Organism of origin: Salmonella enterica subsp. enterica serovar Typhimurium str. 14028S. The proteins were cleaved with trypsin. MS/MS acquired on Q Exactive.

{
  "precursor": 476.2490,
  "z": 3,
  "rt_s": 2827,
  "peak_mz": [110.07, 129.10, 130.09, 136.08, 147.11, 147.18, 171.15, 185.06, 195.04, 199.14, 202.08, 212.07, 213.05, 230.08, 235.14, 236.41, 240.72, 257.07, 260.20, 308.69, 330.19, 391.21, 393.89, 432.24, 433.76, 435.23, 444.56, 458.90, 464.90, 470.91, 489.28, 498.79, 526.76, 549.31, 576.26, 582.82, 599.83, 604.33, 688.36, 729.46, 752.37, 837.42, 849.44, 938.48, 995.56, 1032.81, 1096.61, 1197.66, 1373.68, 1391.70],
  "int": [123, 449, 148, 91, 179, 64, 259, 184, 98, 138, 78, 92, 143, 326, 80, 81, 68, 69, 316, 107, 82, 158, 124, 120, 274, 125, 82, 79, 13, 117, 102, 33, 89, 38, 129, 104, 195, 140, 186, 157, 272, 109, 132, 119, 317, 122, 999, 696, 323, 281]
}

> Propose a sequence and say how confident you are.
* DNTTEHLRAELK (confidence 0.99)

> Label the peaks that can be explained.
{"y1": 147.11, "y2": 260.20, "y5^2+": 308.69, "y6": 729.46, "y7^2+": 433.76, "y8": 995.56, "y9": 1096.61, "y10": 1197.66, "b2": 230.08, "y1-H2O": 129.10, "y1-NH3": 130.09, "y8-H2O^2+": 489.28, "b2-H2O": 212.07, "b2-NH3": 213.05, "a2": 202.08, "Imm-H": 110.07}

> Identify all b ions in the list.
b2.

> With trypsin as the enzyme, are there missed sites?
Missed cleavage count: 1; located after R8.

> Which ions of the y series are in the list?
y1, y2, y5, y6, y7, y8, y9 and y10.